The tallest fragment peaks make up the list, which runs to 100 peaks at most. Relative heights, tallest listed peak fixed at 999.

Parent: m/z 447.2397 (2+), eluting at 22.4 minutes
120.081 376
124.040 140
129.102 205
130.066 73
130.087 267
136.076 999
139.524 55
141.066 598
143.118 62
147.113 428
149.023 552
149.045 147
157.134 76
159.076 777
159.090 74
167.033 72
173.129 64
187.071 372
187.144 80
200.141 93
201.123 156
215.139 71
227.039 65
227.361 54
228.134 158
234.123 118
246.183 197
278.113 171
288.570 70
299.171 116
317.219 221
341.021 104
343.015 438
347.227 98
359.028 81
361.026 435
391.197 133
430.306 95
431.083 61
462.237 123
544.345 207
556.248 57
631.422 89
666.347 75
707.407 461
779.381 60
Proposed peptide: GEYNLAVK
Reliability: 99%
Other possibilities: none close
Elemental formula: C40H64N10O13
Calculated mass: 892.4654 Da
Matched intensity: 53%
Source protein: Chymotrypsin-like elastase family member 3A (CELA3A, P09093)
Taxon: Homo sapiens
Measured neutral mass: 892.465 Da
Residues the ladder does not order: G1-E2
Explained peaks:
129.10  y1-H2O
130.09  y1-NH3
136.08  immonium Y
147.11  y1
159.08  a2
187.07  b2
200.14  internal NL-CO
228.13  internal NL
246.18  y2
278.11  internal YN
299.17  internal NLA
317.22  y3
391.20  internal YNL
430.31  y4
462.24  internal YNLA
544.35  y5
707.41  y6

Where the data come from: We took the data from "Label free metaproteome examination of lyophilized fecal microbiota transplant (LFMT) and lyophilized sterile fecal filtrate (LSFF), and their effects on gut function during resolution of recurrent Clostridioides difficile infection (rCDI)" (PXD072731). Sample origin: Homo sapiens. The protease here was trypsin. Instrument: Orbitrap Exploris 480; fragmentation: HCD.